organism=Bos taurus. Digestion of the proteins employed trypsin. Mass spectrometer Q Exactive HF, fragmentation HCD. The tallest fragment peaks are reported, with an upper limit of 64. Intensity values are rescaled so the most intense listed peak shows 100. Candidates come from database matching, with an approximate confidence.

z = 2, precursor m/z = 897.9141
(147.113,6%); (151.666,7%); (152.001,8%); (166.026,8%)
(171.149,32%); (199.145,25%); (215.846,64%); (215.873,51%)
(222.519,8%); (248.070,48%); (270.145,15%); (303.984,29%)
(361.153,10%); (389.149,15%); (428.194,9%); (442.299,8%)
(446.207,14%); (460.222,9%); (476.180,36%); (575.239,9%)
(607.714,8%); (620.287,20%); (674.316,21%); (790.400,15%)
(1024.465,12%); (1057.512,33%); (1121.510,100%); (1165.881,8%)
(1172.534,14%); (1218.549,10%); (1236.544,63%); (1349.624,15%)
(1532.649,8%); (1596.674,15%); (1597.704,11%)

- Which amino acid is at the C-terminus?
  K = lysine.

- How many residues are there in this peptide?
  Length: 16 residues.

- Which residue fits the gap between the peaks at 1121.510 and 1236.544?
  The residue mass of aspartate (D) is 115.027, which matches the gap of 115.034.

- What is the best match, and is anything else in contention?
  VVSC[+57.0215]IDPSM[+15.9949]GLSEEQK, 95%

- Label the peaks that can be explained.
  - 147.113: y1
- 171.149: a2
- 199.145: b2
- 248.070: internal SC[+57.0215]
- 361.153: internal SC[+57.0215]I
- 389.149: internal C[+57.0215]ID
- 428.194: b4-H2O
- 446.207: b4
- 460.222: internal VSC[+57.0215]I
- 476.180: internal SC[+57.0215]ID
- 620.287: y5
- 674.316: b6
- 790.400: y7
- 1024.465: y9
- 1057.512: y10-CH4SO
- 1121.510: y10
- 1172.534: y11-CH4SO
- 1218.549: y11-H2O
- 1236.544: y11
- 1349.624: y12
- 1596.674: y14

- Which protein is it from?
  Isobutyryl-CoA dehydrogenase, mitochondrial (ACAD8, Q0NXR6), residues 32 to 47.